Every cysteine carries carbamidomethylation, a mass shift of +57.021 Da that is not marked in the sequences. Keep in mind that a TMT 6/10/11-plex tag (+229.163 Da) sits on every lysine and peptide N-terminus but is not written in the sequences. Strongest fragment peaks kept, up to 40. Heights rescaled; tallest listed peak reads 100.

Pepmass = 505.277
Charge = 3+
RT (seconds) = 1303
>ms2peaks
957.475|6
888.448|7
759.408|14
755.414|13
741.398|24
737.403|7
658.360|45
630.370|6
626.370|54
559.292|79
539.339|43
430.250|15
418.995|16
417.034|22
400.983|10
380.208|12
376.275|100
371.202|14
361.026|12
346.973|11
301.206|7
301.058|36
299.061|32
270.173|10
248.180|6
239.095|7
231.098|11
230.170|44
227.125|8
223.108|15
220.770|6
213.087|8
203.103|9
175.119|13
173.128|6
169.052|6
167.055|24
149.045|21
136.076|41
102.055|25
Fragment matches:
m/z 376.275: y1 +K
m/z 539.339: y2 +Y
m/z 270.173: y2 2+
m/z 626.370: y3 +S
m/z 755.414: y4 +E
m/z 301.206: b1 +A
m/z 430.250: b2 +E
m/z 559.292: b3 +E
m/z 658.360: b4 +V
m/z 759.408: b5 +T
m/z 888.448: b6 +E
m/z 737.403: y4-H2O
m/z 741.398: b5-H2O
m/z 957.475: b7-H2O
m/z 630.370: a4
m/z 203.103: int(TE-CO)
m/z 213.087: int(TE-H2O)
m/z 231.098: int(TE)
m/z 102.055: E immonium
m/z 136.076: Y immonium
m/z 230.170: tag ion
Candidates:
#1 AEEVTESYK (0.99)
Modified residues: only the fixed ones | Molecular formula: C61[13C]8H110N12[15N]2O23 | Theoretical neutral mass: 1512.8077 Da | Explained intensity: 67% | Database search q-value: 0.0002 | Precursor neutral mass: 1512.809 Da

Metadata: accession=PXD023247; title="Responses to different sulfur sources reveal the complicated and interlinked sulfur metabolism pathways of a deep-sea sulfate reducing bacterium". The sample comes from Oceanidesulfovibrio marinus. Sample conditions: run type: fraction series; strain: CS1; material: cells. Peptides were produced with trypsin as the protease. Instrument: Q Exactive Plus; fragmentation: HCD.